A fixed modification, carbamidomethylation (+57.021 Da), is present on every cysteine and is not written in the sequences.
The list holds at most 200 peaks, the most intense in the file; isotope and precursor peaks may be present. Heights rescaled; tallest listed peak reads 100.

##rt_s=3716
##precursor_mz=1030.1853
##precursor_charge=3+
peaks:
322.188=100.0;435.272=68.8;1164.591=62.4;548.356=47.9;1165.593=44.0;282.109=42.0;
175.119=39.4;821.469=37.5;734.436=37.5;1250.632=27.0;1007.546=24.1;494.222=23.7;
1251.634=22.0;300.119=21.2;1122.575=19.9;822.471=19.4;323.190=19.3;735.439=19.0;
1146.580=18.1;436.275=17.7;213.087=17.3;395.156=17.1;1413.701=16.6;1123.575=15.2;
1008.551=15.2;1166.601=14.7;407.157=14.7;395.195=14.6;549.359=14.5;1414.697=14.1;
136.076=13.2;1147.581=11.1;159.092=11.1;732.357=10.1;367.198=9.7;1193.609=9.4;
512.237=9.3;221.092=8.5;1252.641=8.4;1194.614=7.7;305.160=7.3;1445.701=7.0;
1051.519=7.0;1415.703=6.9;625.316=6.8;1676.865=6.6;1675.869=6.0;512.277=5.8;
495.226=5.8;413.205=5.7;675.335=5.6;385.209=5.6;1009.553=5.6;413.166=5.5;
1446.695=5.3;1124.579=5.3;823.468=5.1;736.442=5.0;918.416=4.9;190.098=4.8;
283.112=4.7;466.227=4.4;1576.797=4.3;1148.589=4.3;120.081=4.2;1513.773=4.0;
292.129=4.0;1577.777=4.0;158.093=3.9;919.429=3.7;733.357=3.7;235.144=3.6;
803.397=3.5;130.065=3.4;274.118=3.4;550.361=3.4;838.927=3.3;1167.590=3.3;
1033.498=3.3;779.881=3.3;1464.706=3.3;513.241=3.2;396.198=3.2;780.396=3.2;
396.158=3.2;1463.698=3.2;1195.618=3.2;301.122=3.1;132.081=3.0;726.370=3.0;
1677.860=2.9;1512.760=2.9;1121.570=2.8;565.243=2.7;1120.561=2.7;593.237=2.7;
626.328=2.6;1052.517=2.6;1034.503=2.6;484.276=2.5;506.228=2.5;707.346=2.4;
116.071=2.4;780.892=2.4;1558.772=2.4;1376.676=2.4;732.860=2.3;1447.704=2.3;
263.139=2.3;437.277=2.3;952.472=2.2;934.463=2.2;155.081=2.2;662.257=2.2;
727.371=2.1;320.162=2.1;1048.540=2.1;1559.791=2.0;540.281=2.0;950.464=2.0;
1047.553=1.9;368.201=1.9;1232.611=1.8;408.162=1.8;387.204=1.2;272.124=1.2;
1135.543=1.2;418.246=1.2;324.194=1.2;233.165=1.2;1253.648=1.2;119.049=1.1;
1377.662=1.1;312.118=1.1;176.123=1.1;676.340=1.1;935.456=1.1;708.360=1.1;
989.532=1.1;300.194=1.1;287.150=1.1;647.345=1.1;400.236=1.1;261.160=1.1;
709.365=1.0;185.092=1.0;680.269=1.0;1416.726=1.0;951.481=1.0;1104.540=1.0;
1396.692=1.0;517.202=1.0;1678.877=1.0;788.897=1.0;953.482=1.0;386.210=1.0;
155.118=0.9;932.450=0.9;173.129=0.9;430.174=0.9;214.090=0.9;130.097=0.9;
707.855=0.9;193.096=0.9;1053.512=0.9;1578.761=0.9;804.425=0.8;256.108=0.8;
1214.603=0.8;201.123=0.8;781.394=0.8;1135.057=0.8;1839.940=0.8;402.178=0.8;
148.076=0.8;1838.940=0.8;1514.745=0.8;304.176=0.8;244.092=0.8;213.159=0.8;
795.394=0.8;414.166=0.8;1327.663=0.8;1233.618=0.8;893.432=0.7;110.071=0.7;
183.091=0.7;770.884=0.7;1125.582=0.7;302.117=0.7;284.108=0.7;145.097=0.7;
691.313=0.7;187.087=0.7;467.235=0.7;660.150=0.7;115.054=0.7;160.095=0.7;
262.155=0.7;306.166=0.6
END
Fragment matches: 175.119 = y1 +R, 322.188 = y2 +F, 435.272 = y3 +L, 548.356 = y4 +L, 734.436 = y5 +W, 821.469 = y6 +S, 1007.546 = y7 +W, 1122.575 = y8 +D, 1193.609 = y9 +A, 1250.632 = y10 +G, 1413.701 = y11 +Y, 707.346 = y11^2+, 1512.760 = y12 +V, 1232.611 = y21^2+, 312.118 = b3 +(pyro)-QEA, 413.166 = b4 +T, 512.237 = b5 +V, 625.316 = b6 +L, 726.370 = b7 +T, 950.464 = b9 +SH, 1051.519 = b10 +T, 1164.591 = b11 +L, 1376.676 = b13 +PD, 1463.698 = b14 +S, 732.357 = b14^2+, 1576.797 = b15 +L, 788.897 = b15^2+, 1675.869 = b16 +V, 1838.940 = b17 +Y, 1327.663 = b24^2+, 158.093 = y1-NH3, 304.176 = y2-H2O, 305.160 = y2-NH3, 418.246 = y3-NH3, 989.532 = y7-H2O, 1396.692 = y11-NH3, 395.156 = b4-H2O, 494.222 = b5-H2O, 708.360 = b7-H2O, 795.394 = b8-H2O, 932.450 = b9-H2O, 1033.498 = b10-H2O, 1146.580 = b11-H2O, 1445.701 = b14-H2O, 1558.772 = b15-H2O, 779.881 = b15-H2O^2+, 780.396 = b15-NH3^2+, 213.087 = a2, 173.129 = int(TV-CO), 193.096 = int(YG-CO), 201.123 = int(TV), 213.159 = int(VL), 221.092 = int(YG), 233.165 = int(LF-CO), 235.144 = int(VY-CO), 244.092 = int(GAD), 256.108 = int(WS-H2O), 261.160 = int(LF), 263.139 = int(VY), 274.118 = int(WS), 282.109 = int(PDS-H2O), 292.129 = int(YGA), 300.119 = int(PDS), 300.194 = int(SLV), 320.162 = int(VYG), 387.204 = int(SWL), 407.157 = int(YGAD), 413.205 = int(LPDS), 430.174 = int(GADW), 675.335 = int(PDSLVY), 110.071 = immonium H, 120.081 = immonium F, 136.076 = immonium Y, 159.092 = immonium W, 160.095 = immonium W M+1, 176.123 = y1 M+1, 214.090 = a2 M+1, 283.112 = int(PDS-H2O) M+1, 301.122 = int(PDS) M+1, 306.166 = y2-NH3 M+1, 323.190 = y2 M+1, 324.194 = y2 M+2, 396.158 = b4-H2O M+1, 408.162 = int(YGAD) M+1, 414.166 = b4 M+1, 436.275 = y3 M+1, 437.277 = y3 M+2, 495.226 = b5-H2O M+1, 513.241 = b5 M+1, 549.359 = y4 M+1, 550.361 = y4 M+2, 676.340 = int(PDSLVY) M+1, 727.371 = b7 M+1, 732.860 = b14^2+ M+1, 733.357 = b14^2+ M+2, 735.439 = y5 M+1, 736.442 = y5 M+2, 780.892 = b15-NH3^2+ M+1, 781.394 = b15-NH3^2+ M+2, 822.471 = y6 M+1, 823.468 = y6 M+2, 1008.551 = y7 M+1, 1009.553 = y7 M+2, 1034.503 = b10-H2O M+1, 1052.517 = b10 M+1, 1053.512 = b10 M+2, 1123.575 = y8 M+1, 1124.579 = y8 M+2, 1125.582 = y8 M+3, 1147.581 = b11-H2O M+1, 1148.589 = b11-H2O M+2, 1165.593 = b11 M+1, 1166.601 = b11 M+2, 1194.614 = y9 M+1, 1195.618 = y9 M+2, 1251.634 = y10 M+1, 1252.641 = y10 M+2, 1253.648 = y10 M+3, 1414.697 = y11 M+1, 1415.703 = y11 M+2, 1446.695 = b14-H2O M+1, 1447.704 = b14-H2O M+2, 1464.706 = b14 M+1, 1513.773 = y12 M+1, 1676.865 = b16 M+1, 1677.860 = b16 M+2, 1678.877 = b16 M+3, 1839.940 = b17 M+1
Peptide matches:
- (pyro)-QEATVLTSHTLPDSLVYGADWSWLLFR	high, 99%
PTMs: cyclisation to pyroglutamate on the N-terminus; Calculated monoisotopic mass: 3087.5342 Da; Mass error: -0.0 ppm; Bond coverage: 22 of 26; Species: Homo sapiens; Neutral mass: 3087.534 Da

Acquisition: Taxon: Homo sapiens. Digestion of the proteins employed trypsin. Fragmented using HCD.